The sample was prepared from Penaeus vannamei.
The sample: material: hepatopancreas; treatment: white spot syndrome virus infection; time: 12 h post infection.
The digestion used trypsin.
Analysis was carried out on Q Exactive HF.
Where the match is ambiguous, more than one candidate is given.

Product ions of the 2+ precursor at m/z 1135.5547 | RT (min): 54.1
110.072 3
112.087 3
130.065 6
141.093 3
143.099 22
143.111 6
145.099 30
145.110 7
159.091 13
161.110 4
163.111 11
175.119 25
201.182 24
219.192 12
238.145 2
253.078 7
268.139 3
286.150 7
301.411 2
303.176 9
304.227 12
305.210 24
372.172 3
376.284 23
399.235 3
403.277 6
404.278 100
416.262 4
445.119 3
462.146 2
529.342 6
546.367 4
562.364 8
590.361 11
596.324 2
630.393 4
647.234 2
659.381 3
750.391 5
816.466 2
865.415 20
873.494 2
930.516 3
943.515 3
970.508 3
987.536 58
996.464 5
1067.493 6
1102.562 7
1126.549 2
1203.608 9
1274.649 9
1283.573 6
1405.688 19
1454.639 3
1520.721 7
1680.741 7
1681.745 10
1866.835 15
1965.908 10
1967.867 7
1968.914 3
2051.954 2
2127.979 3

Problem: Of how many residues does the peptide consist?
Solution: Number of residues: 17.

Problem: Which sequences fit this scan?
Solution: [+304.2054]-VWC[+57.0215]DMATDGGGWTLIQR (very high)

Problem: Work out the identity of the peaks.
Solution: imm. R-NH3 (112.09) | imm. W (159.09) | y1 (175.12) | y2-NH3 (286.15) | y2 (303.18) | a1 (376.28) | y3-NH3 (399.24) | b1 (404.28) | y3 (416.26) | internal WC[+57.0215]D (462.15) | y4 (529.34) | a2 (562.36) | b2 (590.36) | y5 (630.39) | b3 (750.39) | y6 (816.47) | b4 (865.42) | y7 (873.49) | y8 (930.52) | y9-NH3 (970.51) | y9 (987.54) | b5 (996.46) | b6 (1067.49) | y10 (1102.56) | parent-H2O²⁺ (1126.55) | y11 (1203.61) | y12 (1274.65) | b8 (1283.57) | y13 (1405.69) | b11 (1454.64) | y14 (1520.72) | y15 (1680.74) | y15+i (1681.75) | y16 (1866.84)

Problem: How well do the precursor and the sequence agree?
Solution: The error is +1.0 ppm relative to the theoretical m/z of 1135.5536.

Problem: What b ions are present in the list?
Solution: b1, b2, b3, b4, b5, b6, b8 and b11.

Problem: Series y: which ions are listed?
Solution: y1, y2, y3, y4, y5, y6, y7, y8, y9, y10, y11, y12, y13, y14, y15 and y16.